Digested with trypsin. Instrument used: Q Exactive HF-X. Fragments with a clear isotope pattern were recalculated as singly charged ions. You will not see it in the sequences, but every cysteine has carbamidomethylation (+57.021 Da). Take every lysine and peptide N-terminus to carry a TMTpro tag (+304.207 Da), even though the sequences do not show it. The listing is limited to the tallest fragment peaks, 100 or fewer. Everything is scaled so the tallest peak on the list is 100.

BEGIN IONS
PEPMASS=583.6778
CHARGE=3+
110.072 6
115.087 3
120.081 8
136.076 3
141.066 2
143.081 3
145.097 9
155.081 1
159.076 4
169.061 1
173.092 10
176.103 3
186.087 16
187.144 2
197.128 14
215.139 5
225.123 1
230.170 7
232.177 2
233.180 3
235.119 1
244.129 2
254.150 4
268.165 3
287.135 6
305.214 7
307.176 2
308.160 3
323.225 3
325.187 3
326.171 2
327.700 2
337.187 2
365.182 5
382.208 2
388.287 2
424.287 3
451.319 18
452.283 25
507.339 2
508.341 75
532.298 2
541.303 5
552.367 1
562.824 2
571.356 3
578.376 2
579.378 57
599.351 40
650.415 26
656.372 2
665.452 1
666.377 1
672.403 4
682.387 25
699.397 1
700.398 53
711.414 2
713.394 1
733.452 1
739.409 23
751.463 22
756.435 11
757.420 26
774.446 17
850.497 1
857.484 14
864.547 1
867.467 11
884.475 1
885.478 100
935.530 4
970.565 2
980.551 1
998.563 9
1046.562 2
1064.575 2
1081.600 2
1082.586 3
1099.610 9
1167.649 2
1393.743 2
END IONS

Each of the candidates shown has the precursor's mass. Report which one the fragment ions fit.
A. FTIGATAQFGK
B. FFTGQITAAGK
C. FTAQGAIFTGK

Final answer: B, FFTGQITAAGK. The b and y ion matches total 3 for A, 13 for B and 3 for C.

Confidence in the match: confident
Ions assigned:
115.087 AA-CO internal
120.081 F immonium
141.066 TG-H2O internal
143.081 AA internal
145.097 TA-CO internal
155.081 TA-H2O internal
159.076 TG internal
173.092 TA internal
186.087 GQ internal
187.144 IT-CO internal
197.128 IT-H2O internal
215.139 IT internal
244.129 TAA internal
287.135 TGQ internal
305.214 whole tag
424.287 a1+
451.319 y1+
452.283 b1+
508.341 y2+
571.356 a2+
579.378 y3+
599.351 b2+
650.415 y4+
672.403 a3+
682.387 b3-H2O+
700.398 b3+
733.452 y5-H2O+
739.409 b4-H2O+
751.463 y5+
757.420 b4+
857.484 a5+
864.547 y6+
867.467 b5-H2O+
885.478 b5+
970.565 a6+
980.551 b6-H2O+
998.563 b6+
1081.600 b7-H2O+
1082.586 b7-NH3+
1099.610 b7+